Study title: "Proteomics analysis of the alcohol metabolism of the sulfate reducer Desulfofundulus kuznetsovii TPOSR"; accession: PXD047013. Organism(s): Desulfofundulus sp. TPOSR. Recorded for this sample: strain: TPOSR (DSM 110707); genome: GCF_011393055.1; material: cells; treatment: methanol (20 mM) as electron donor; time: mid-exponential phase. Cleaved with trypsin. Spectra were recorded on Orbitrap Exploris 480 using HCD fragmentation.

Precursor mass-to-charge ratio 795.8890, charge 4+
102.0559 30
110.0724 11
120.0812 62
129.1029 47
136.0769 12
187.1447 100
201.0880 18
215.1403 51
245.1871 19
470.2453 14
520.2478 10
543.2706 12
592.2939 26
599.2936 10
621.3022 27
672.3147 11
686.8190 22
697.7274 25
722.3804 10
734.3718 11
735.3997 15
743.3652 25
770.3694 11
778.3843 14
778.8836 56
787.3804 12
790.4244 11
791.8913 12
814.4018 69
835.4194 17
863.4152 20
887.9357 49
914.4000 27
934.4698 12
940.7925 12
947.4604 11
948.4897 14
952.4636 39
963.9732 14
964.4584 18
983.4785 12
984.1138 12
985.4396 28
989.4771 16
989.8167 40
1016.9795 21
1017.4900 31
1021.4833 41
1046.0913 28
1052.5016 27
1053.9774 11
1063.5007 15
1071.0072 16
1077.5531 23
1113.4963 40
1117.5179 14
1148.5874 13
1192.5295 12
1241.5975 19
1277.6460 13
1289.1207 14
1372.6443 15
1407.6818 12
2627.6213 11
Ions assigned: none made
Peptide: unknown